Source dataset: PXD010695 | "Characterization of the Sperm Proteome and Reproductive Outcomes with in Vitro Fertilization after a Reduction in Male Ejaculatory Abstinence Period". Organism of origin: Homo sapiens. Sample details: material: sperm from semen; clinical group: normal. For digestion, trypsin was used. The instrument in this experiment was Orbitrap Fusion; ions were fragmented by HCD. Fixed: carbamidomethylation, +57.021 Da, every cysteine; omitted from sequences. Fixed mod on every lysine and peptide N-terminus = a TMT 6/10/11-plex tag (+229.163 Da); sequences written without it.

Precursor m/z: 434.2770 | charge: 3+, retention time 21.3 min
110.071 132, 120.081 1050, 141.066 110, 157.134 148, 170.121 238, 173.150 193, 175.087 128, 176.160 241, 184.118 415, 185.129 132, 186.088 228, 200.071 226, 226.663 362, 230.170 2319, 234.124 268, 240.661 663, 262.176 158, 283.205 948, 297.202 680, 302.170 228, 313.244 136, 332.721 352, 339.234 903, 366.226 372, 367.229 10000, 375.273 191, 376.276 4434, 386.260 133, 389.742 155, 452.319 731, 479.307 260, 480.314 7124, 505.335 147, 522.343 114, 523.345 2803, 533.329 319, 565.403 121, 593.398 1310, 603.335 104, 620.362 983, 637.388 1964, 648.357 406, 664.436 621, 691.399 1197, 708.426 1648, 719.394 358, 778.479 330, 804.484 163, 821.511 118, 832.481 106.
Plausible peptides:
* HILANFK: near certain, 99%
Mods: only the fixed ones
Calculated mass: 1299.8069 Da
Mass error: +1.8 ppm
Share of listed intensity explained: 88%
Bond coverage: 6 of 6
Observed mass: 1299.809 Da
Stretches of unproven order: none
Marked peaks:
| m/z | ion |
|---|---|
| 110.071 | imm H |
| 120.081 | imm F |
| 157.134 | LA-28 internal |
| 184.118 | b1(2+) |
| 185.129 | LA internal |
| 186.088 | AN internal |
| 230.170 | intact tag |
| 240.661 | b2(2+) |
| 262.176 | y2(2+) |
| 297.202 | b3(2+) |
| 332.721 | b4(2+) |
| 339.234 | a1 |
| 367.229 | b1 |
| 376.276 | y1 |
| 389.742 | b5(2+) |
| 452.319 | a2 |
| 480.314 | b2 |
| 505.335 | y2-18 |
| 523.345 | y2 |
| 565.403 | a3 |
| 593.398 | b3 |
| 620.362 | y3-17 |
| 637.388 | y3 |
| 664.436 | b4 |
| 691.399 | y4-17 |
| 708.426 | y4 |
| 778.479 | b5 |
| 804.484 | y5-17 |
| 821.511 | y5 |